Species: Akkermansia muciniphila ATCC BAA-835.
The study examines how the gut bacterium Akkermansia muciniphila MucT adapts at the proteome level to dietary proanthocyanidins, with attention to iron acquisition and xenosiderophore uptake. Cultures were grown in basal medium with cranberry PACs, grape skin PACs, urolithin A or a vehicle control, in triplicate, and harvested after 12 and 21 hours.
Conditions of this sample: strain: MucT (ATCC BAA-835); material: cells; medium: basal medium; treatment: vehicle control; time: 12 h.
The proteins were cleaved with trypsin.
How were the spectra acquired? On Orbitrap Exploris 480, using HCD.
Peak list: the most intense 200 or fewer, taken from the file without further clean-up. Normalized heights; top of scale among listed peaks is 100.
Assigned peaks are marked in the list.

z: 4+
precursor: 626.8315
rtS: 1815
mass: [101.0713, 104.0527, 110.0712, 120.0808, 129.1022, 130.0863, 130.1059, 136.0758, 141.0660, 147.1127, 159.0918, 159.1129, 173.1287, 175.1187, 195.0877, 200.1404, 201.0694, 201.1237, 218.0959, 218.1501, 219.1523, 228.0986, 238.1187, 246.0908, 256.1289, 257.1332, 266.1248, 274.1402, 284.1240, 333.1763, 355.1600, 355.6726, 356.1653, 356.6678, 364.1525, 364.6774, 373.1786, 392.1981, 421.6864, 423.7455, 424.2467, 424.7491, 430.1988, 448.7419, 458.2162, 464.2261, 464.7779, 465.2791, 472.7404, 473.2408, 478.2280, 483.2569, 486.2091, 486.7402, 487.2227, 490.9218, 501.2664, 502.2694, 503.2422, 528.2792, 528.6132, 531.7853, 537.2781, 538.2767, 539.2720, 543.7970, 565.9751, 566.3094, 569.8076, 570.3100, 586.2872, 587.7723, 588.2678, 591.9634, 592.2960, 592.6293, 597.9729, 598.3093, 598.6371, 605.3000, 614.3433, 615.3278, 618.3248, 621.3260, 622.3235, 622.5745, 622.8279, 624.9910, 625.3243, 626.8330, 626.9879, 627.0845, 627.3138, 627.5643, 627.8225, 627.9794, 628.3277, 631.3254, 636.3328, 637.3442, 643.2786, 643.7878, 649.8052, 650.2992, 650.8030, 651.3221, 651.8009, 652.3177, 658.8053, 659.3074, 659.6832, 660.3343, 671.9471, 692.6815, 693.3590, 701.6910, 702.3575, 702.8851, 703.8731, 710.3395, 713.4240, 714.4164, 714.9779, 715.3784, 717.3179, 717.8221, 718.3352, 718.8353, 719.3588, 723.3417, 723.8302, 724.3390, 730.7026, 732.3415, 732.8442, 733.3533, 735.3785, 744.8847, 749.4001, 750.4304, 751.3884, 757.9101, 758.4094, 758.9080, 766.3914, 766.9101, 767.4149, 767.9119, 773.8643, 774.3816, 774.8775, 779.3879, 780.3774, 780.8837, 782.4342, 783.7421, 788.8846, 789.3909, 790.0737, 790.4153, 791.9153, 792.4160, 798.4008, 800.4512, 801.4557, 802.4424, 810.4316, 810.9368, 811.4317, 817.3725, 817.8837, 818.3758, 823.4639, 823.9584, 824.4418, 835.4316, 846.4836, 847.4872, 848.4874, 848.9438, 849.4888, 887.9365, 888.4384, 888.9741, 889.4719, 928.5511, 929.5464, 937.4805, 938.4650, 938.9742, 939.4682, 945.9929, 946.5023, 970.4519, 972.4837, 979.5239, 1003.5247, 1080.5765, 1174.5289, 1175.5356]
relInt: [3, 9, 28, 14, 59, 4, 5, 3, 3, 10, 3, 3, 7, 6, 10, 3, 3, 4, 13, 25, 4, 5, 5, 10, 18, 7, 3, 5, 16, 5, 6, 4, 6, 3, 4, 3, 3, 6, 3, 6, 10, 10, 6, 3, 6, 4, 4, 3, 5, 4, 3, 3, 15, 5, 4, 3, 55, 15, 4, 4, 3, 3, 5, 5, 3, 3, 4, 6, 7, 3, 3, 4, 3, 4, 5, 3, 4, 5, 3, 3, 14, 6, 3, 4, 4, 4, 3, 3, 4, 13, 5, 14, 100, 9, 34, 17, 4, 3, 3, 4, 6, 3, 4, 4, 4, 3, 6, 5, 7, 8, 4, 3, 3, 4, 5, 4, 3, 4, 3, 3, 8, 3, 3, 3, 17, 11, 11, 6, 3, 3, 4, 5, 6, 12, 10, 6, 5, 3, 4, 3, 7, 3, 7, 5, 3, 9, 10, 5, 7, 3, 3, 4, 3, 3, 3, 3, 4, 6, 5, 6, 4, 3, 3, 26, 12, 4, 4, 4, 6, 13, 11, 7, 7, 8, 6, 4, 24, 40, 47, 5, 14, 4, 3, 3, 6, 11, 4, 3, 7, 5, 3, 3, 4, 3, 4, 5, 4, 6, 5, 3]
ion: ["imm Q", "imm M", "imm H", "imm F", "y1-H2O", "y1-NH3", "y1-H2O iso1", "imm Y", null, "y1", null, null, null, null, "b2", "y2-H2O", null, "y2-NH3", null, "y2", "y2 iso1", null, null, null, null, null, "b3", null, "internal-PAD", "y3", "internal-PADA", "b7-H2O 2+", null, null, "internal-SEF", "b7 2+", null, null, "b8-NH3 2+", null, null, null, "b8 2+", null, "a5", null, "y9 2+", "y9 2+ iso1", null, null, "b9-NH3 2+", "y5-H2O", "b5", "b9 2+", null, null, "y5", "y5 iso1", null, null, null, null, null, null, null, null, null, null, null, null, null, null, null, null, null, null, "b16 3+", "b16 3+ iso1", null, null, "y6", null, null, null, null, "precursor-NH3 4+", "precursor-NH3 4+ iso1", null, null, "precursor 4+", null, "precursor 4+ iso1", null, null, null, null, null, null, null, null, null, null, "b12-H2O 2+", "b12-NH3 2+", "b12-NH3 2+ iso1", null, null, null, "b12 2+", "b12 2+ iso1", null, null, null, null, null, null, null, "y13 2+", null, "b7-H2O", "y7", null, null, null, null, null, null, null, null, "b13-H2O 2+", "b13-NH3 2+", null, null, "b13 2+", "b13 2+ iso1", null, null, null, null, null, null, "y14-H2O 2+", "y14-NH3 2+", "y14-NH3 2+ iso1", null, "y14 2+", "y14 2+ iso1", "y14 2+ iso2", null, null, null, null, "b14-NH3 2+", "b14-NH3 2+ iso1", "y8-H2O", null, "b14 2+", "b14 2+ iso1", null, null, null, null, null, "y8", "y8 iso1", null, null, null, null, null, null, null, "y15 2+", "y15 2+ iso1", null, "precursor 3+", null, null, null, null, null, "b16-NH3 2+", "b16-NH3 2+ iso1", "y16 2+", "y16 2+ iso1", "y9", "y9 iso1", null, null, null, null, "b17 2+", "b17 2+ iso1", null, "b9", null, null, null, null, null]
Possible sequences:
1. HGAGYKNMLQSEFIKSVIPADAK, probability 99%
PTMs: none
Precursor mass error: +3.0 ppm
Explained intensity: 42%
Backbone bonds with an ion: 17 of 22
Protein's organism: Akkermansia muciniphila
Measured neutral mass: 2503.297 Da
Residues the ladder does not order: H1-G2, G4-Y5, K6-N7, S11-E12, P19-A20